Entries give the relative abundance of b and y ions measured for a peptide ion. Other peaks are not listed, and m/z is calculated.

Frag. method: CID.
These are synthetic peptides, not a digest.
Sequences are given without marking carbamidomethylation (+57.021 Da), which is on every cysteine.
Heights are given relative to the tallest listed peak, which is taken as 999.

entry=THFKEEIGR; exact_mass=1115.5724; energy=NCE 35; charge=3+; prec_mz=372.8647
120.061  10 "b_2++"
173.116  10 "y_3++"
175.119  62 "y_1"
193.595  21 "b_3++"
232.140  196 "y_2"
239.114  288 "b_2"
257.642  21 "b_4++"
302.158  31 "y_5++"
322.164  62 "b_5++"
345.224  237 "y_3"
366.206  21 "y_6++"
386.182  82 "b_3"
439.740  999 "y_7++"
443.227  41 "b_7++"
471.738  21 "b_8++"
474.267  154 "y_4"
508.270  144 "y_8++"
514.277  41 "b_4"
603.310  216 "y_5"
731.405  10 "y_6"

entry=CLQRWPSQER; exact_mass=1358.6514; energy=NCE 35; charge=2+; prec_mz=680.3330
274.122  62 "b_2"
304.162  16 "y_2"
402.181  156 "b_3"
421.211  31 "b_6++"
432.220  31 "y_3"
464.727  16 "b_7++"
479.746  47 "y_7++"
519.252  62 "y_4"
528.756  31 "b_8++"
543.776  47 "y_8++"
558.282  468 "b_4"
593.277  62 "b_9++"
600.318  125 "y_9++"
616.305  999 "y_5"
744.361  343 "b_5"
802.384  718 "y_6"
841.414  47 "b_6"
928.446  62 "b_7"
1056.504  125 "b_8"
1185.547  531 "b_9"

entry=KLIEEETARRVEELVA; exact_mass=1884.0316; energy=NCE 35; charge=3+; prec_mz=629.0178
242.186  10 "b_2"
521.804  10 "y_9++"
560.293  40 "y_5"
572.328  70 "y_10++"
613.356  20 "b_5"
636.849  40 "y_11++"
701.370  80 "y_12++"
727.902  50 "b_12++"
765.892  170 "y_13++"
792.423  40 "b_13++"
822.434  819 "y_14++"
848.965  200 "b_14++"
878.976  999 "y_15++"
898.499  190 "b_15++"

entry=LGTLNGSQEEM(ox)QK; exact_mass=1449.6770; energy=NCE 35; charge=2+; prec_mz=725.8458
272.160  94 "b_3"
275.171  38 "y_2"
385.245  57 "b_4"
422.207  264 "y_3"
499.287  132 "b_5"
533.727  94 "y_9++"
551.249  302 "y_4"
556.309  19 "b_6"
590.269  226 "y_10++"
640.793  189 "y_11++"
643.341  38 "b_7"
669.304  75 "y_12++"
680.292  358 "y_5"
771.400  38 "b_8"
808.351  264 "y_6"
895.383  377 "y_7"
900.442  75 "b_9"
952.404  999 "y_8"
1029.485  94 "b_10"
1066.447  905 "y_9"
1176.520  38 "b_11"
1179.531  75 "y_10"
1304.579  57 "b_12"

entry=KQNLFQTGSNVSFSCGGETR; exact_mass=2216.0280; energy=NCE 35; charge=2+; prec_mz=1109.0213
405.209  20 "y_3"
462.231  40 "y_4"
484.288  20 "b_4"
519.252  120 "y_5"
559.783  30 "b_10++"
607.267  20 "y_11++"
609.317  30 "b_11++"
631.356  20 "b_5"
652.833  10 "b_12++"
679.283  150 "y_6"
726.367  20 "b_13++"
729.818  10 "y_14++"
766.315  480 "y_7"
849.899  20 "b_15++"
860.462  849 "b_7"
867.381  20 "y_16++"
878.410  40 "b_16++"
906.920  20 "b_17++"
913.383  330 "y_8"
917.484  300 "b_8"
923.923  70 "y_17++"
971.442  50 "b_18++"
980.945  30 "y_18++"
1000.415  859 "y_9"
1004.516  270 "b_9"
1021.965  70 "b_19++"
1044.974  170 "y_19++"
1099.484  110 "y_10"
1118.559  420 "b_10"
1213.527  300 "y_11"
1217.627  599 "b_11"
1300.559  240 "y_12"
1304.659  260 "b_12"
1357.580  999 "y_13"
1451.728  160 "b_13"
1538.760  90 "b_14"
1698.790  50 "b_15"
1755.812  30 "b_16"
1812.833  30 "b_17"
1941.876  190 "b_18"

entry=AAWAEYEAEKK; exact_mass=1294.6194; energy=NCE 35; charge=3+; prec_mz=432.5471
143.081  60 "b_2"
275.208  10 "y_2"
329.161  20 "b_3"
384.200  30 "y_6++"
400.198  20 "b_4"
448.722  30 "y_7++"
484.240  140 "y_8++"
577.280  999 "y_9++"
612.798  130 "y_10++"

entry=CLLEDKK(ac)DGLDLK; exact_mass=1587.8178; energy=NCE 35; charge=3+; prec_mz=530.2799
260.197  519 "y_2"
274.122  220 "b_2"
375.224  30 "y_3"
387.206  160 "b_3"
415.735  60 "y_7++"
465.242  50 "b_7++"
479.782  70 "y_8++"
488.308  30 "y_4"
516.249  70 "b_4"
522.755  110 "b_8++"
537.295  100 "y_9++"
545.329  100 "y_5"
551.266  10 "b_9++"
601.817  360 "y_10++"
607.808  40 "b_10++"
631.276  50 "b_5"
658.359  999 "y_11++"
660.356  140 "y_6"
665.321  779 "b_11++"
714.901  80 "y_12++"
721.863  20 "b_12++"
759.371  40 "b_6"
830.462  30 "y_7"
929.476  20 "b_7"
1044.503  10 "b_8"

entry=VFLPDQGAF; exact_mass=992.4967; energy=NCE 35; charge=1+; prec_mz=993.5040
422.203  30 "y_4"
634.283  999 "y_6"
700.366  100 "b_6"
747.367  350 "y_7"
757.388  50 "b_7"
828.425  310 "b_8"

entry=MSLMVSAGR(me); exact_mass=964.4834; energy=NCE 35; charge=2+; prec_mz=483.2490
189.135  50 "y_1"
219.080  120 "b_2"
246.156  100 "y_2"
317.193  210 "y_3"
332.164  220 "b_3"
374.213  210 "y_7++"
404.225  999 "y_4"
417.729  60 "y_8++"
463.204  340 "b_4"
503.294  879 "y_5"
562.273  390 "b_5"
634.334  559 "y_6"
649.305  90 "b_6"
720.342  50 "b_7"
747.418  420 "y_7"
777.363  40 "b_8"
834.450  170 "y_8"